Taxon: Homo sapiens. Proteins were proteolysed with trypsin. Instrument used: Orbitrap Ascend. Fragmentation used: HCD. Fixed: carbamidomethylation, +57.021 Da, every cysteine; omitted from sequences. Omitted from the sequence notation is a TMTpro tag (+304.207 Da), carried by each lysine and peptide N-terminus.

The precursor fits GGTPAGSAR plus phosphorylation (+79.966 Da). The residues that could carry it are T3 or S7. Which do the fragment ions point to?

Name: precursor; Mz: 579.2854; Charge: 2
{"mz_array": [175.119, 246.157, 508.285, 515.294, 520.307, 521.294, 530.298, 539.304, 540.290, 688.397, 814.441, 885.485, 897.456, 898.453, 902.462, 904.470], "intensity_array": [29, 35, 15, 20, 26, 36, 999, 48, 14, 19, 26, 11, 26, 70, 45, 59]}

The assignment to S7 agrees with b3 at 520.307 and b5 at 688.397, while the assignment to T3 does not. The modification resides on S7; written in full, GGTPAGS[Phospho]AR.

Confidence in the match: 0.99
Peak identities:
precursor-H3PO4++ 530.298
y2 246.157
y1 175.119
b3 520.307
b7-H3PO4 814.441
b5 688.397
y6-H3PO4 540.290
b8-H3PO4 885.485